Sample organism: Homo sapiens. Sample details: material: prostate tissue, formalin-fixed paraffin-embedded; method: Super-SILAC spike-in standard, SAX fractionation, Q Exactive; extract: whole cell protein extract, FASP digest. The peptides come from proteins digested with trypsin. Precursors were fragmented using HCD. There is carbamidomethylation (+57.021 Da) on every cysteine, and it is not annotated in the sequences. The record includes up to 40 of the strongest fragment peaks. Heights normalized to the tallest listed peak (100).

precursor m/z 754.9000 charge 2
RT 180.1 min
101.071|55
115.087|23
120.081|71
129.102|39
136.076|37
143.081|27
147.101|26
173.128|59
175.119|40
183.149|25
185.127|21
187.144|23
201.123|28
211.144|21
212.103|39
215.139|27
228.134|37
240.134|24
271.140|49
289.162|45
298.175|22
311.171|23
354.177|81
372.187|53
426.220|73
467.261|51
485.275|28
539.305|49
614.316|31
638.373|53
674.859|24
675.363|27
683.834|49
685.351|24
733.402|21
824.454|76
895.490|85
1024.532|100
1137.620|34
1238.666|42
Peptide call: (+43.01)-VQTLEAWVIHGGR, 0.99
Elemental formula: C67H105N21O19 | Calculated monoisotopic mass: 1507.7896 Da | Intensity explained: 67% | Cleavages seen: 11 of 12 | Residues whose order the peaks leave open: none
Peak labels: {"101.071": "Imm-Q", "115.087": "a1", "143.081": "b1", "175.119": "y1", "187.144": "TL-CO internal", "215.139": "TL internal", "271.140": "b2", "289.162": "y3", "354.177": "b3-H2O", "372.187": "b3", "426.220": "y4", "467.261": "b4-H2O", "485.275": "b4", "539.305": "y5", "614.316": "b5", "638.373": "y6", "674.859": "y12-H2O++", "675.363": "y12-H2O++ iso1", "685.351": "b6", "824.454": "y7", "895.490": "y8", "1024.532": "y9", "1137.620": "y10", "1238.666": "y11"}